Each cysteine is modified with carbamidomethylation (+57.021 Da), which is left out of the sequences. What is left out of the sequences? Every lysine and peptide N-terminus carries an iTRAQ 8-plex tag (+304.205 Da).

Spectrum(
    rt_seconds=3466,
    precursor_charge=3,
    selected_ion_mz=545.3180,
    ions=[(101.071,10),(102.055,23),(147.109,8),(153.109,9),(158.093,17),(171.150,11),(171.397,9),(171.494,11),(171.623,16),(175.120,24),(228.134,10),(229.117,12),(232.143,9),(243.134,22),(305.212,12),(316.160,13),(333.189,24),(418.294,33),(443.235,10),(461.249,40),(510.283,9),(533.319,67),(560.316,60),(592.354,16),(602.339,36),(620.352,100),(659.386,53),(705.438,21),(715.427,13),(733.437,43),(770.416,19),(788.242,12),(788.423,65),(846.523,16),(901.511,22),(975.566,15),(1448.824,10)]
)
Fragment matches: 175.120 is y1 +R, 232.143 is y2 +G, 333.189 is y3 +T, 461.249 is y4 +Q, 560.316 is y5 +V, 659.386 is y6 +V, 788.423 is y7 +E, 901.511 is y8 +L, 418.294 is b1 +I, 533.319 is b2 +D, 620.352 is b3 +S, 733.437 is b4 +I, 846.523 is b5 +L, 975.566 is b6 +E, 158.093 is y1-17, 316.160 is y3-17, 443.235 is y4-18, 770.416 is y7-18, 602.339 is b3-18, 715.427 is b4-18, 592.354 is a3, 228.134 is int(VQ), 229.117 is int(EV), 243.134 is int(LE), 101.071 is imm Q, 102.055 is imm E, 305.212 is intact tag
Match: IDSILEVVQTGR
How sure: 99%
Mods: only the fixed ones | Elemental formula: C64[13C]7H124N19[15N]O23 | Calculated monoisotopic mass: 1632.9353 Da | Mass error: -1.9 ppm | Matched intensity: 87% | Bonds covered: 11 of 11

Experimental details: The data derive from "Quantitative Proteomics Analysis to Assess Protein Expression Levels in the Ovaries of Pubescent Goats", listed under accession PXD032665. organism=Capra hircus. Experimental condition: strain: Anhui white goat; material: ovary; itraq mix: prepubertal and pubertal ovaries. Peptides were generated by digestion with trypsin. Instrument for these spectra: Q Exactive HF.